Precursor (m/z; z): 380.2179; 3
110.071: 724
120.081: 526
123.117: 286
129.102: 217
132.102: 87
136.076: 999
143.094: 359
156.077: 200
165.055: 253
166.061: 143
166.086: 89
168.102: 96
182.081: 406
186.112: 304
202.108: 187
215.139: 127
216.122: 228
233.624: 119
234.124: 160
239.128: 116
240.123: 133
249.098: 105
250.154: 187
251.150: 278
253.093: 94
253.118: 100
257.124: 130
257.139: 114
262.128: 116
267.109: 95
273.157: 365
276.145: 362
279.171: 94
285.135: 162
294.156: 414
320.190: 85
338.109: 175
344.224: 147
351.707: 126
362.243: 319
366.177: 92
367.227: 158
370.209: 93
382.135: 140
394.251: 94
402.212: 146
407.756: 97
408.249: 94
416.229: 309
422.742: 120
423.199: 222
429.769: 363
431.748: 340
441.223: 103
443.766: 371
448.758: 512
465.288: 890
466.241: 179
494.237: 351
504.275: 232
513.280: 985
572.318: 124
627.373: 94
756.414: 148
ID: IEFRRIAAY, probability 0.99
Modifications: none
Precursor mass error: +2.1 ppm
Backbone bonds with an ion: 6 of 8
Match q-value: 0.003
Source protein: Clathrin heavy chain 1 (CLTC, Q00610)
Location: 1505-1513
Ions assigned: 120.08 imm. F, 136.08 imm. Y, 182.08 y1, 215.14 a2, 253.12 y2, 351.71 b5^2, 408.25 b6^2, 443.77 b7^2, 448.76 y7^2, 504.28 y8-18^2, 513.28 y8^2
Likely also present: IHDGAAGVHFI, 3+, precursor 379.53. Ions: 132.10 y1, 251.15 b2, 279.17 y2, 366.18 b3, 416.23 y3, 423.20 b4, 494.24 b5, 572.32 y5

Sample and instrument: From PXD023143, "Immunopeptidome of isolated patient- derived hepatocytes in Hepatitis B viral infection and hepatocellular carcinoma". The sample derives from Homo sapiens. No digest: the peptides were measured without adding a protease. Spectra were recorded on Orbitrap Fusion Lumos using HCD fragmentation.